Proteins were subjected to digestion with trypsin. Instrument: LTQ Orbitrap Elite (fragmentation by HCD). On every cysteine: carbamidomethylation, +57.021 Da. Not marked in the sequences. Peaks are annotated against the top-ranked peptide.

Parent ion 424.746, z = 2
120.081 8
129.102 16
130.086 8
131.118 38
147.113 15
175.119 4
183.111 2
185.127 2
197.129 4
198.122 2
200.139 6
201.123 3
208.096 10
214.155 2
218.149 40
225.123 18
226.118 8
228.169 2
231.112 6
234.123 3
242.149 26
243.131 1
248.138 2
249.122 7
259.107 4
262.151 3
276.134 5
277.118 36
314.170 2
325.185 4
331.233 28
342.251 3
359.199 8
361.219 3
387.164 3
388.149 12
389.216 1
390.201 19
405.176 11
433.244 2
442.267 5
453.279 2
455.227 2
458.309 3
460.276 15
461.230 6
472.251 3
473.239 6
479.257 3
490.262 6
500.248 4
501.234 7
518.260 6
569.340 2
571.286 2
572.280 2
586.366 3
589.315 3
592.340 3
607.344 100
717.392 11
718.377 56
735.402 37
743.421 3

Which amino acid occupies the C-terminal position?
The residue is lysine (K).

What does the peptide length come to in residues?
The peptide is 7 residues long.

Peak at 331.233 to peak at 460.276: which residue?
The observed gap, 129.043, agrees with the residue mass of glutamate (E), 129.043.

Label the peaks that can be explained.
147.113 → y1 +K
218.149 → y2 +A
331.233 → y3 +I
460.276 → y4 +E
607.344 → y5 +F
735.402 → y6 +Q
242.149 → b2 +LQ
389.216 → b3 +F
518.260 → b4 +E
129.102 → y1-H2O
130.086 → y1-NH3
200.139 → y2-H2O
201.123 → y2-NH3
442.267 → y4-H2O
717.392 → y6-H2O
718.377 → y6-NH3
359.199 → y6-H2O 2+
225.123 → b2-NH3
500.248 → b4-H2O
501.234 → b4-NH3
214.155 → a2
361.219 → a3
490.262 → a4
185.127 → internal IA
248.138 → internal QF-CO
249.122 → internal FE-CO
259.107 → internal FE-H2O
276.134 → internal QF
277.118 → internal FE
314.170 → internal EIA
387.164 → internal QFE-H2O
390.201 → internal FEI
405.176 → internal QFE
120.081 → imm F

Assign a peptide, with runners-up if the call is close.
1. LQFEIAK	0.99